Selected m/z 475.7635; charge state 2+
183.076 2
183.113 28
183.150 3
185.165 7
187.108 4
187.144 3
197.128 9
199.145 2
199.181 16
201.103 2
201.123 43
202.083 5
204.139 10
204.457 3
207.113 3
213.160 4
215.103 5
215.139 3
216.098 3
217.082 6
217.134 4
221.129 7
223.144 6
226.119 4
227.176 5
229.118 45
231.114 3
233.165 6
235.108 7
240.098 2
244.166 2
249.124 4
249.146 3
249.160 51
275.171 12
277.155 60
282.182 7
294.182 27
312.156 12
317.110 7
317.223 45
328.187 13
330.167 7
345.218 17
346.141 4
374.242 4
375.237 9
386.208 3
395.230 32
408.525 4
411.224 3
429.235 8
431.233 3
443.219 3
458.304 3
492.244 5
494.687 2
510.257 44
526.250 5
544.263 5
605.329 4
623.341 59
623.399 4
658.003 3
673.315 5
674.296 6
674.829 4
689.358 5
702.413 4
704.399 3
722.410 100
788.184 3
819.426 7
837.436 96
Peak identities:
294.182  y2
395.230  y3
510.257  y4
623.341  y5
722.410  y6
837.436  y7
229.118  b2
328.187  b3
277.155  y2-NH3
492.244  y4-H2O
605.329  y5-H2O
704.399  y6-H2O
819.426  y7-H2O
201.123  a2
185.165  int. VL-CO
187.108  int. DV-CO
213.160  int. VL
215.103  int. DV
217.082  int. DT
221.129  int. TF-CO
231.114  int. TF-H2O
249.124  int. TF
312.156  int. LDT-H2O
330.167  int. LDT
429.235  int. VLDT
443.219  int. DVLD
Possible peptides:
1. LDVLDTFK	secure, 99%
Calculated monoisotopic mass: 949.5120 Da
Share of listed intensity explained: 64%
Bond coverage: 6 of 7
From protein: Adenylosuccinate synthetase (ADE12, P80210)
Location: 338-345
Order taken from the database: F7-K8

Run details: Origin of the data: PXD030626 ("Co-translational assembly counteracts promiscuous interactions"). The biological source of the sample is Saccharomyces cerevisiae. Experimental condition: material: affinity pull-down eluate. Proteolytic enzyme: trypsin. The instrument was Orbitrap Fusion Lumos. These are deconvoluted peaks, so an ion of higher charge, the precursor included, can appear at its 1+ m/z.